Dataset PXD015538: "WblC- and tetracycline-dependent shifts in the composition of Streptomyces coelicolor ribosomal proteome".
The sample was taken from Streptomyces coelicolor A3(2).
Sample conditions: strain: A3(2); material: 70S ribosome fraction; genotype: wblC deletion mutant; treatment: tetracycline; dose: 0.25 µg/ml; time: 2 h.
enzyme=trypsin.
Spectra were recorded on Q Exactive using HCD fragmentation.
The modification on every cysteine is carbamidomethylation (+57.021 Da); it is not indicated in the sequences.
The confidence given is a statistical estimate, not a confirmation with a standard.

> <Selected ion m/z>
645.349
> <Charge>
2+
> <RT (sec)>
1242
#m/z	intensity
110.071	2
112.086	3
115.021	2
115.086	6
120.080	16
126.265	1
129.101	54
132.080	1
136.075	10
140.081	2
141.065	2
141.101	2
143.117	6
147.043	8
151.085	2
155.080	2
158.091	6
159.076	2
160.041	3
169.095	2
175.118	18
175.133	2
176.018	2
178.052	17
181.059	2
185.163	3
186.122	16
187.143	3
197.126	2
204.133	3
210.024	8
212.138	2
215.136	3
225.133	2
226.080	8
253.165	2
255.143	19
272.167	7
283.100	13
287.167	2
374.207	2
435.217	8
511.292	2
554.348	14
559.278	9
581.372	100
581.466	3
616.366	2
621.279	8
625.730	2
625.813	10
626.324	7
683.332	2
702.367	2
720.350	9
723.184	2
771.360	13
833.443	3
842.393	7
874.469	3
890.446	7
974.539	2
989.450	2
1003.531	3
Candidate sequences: {"GKTLGIVGESGSGK": "fairly high"}
Modifications: none; Theoretical neutral mass: 1288.6987 Da; Explained intensity: 23%; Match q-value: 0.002; Neutral mass: 1288.683 Da
Interpreted peaks: 129.101 (y1-H2O); 169.095 (b2-NH3); 186.122 (b2); 204.133 (y2); 287.167 (b3); 435.217 (y5); 621.279 (y7); 720.350 (y8); 890.446 (y10); 1003.531 (y11)